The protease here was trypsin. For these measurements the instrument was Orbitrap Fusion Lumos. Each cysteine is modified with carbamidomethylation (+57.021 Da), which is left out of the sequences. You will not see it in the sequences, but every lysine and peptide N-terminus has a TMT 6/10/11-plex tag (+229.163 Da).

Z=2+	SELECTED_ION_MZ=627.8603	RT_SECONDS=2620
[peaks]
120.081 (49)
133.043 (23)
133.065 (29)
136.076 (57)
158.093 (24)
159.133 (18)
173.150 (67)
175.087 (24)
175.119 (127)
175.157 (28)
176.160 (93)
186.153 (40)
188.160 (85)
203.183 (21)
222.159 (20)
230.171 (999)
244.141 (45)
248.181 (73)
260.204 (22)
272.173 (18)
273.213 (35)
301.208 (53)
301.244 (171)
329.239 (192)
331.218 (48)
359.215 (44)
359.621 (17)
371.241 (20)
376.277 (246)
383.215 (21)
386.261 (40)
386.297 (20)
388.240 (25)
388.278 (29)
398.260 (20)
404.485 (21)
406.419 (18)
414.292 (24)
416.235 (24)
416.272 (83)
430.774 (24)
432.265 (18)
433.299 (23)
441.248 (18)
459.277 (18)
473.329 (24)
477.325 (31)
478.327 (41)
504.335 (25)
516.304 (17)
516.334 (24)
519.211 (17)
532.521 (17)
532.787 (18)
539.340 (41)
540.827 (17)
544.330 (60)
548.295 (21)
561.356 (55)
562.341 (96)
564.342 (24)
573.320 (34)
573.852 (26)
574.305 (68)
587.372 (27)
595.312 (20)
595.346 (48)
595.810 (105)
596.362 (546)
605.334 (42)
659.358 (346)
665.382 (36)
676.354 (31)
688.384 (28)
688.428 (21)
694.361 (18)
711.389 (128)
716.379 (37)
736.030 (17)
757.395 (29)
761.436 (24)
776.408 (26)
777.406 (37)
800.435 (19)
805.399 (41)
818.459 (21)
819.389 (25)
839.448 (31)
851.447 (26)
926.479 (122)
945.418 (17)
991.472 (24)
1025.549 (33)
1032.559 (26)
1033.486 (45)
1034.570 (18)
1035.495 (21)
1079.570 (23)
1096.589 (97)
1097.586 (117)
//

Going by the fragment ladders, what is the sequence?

Precursor at m/z 627.8603 and 2+, hence neutral mass 1253.706 Da.

y ladder (C-terminus first), start = water + proton (19.018):
y1 376.277: +357.259 = K(+229.16)
y2 539.340: +163.063 = Y
y3 596.362: +57.022 = G
y4 711.389: +115.027 = perhaps D
y5 839.448: +128.059 = Q
y6 926.479: +87.031 = S
Interval from the last y ion to the full peptide (MH+): 328.23 = V with the terminal +229.16

b ladder from the N-terminus, baseline proton = 1.007:
b1 329.239: +328.232 = V with the terminal +229.16
b2 416.272: +87.033 = S
b3 544.330: +128.058 = Q
b4 659.358: +115.028 = perhaps D
b5 716.379: +57.021 = G
Remaining mass between the last b ion and MH+ - H2O: 520.32 = a gap that could be K(+229.16) + Y

Partial sequence: VSQ<115.028>GYK.

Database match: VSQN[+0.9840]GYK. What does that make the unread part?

- N[+0.9840]: calculated 115.027, observed 115.028
The whole peptide comes to 1253.702 Da, against 1253.706 measured.

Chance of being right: 0.99
Peak identities:
- 136.076: imm Y
- 230.171: whole tag
- 301.244: a_1
- 329.239: b_1
- 376.277: y_1
- 388.278: a_2
- 398.260: b_2-H2O
- 416.272: b_2
- 516.334: a_3
- 539.340: y_2
- 544.330: b_3
- 596.362: y_3
- 659.358: b_4
- 688.384: a_5
- 694.361: y_4-NH3
- 711.389: y_4
- 716.379: b_5
- 839.448: y_5
- 926.479: y_6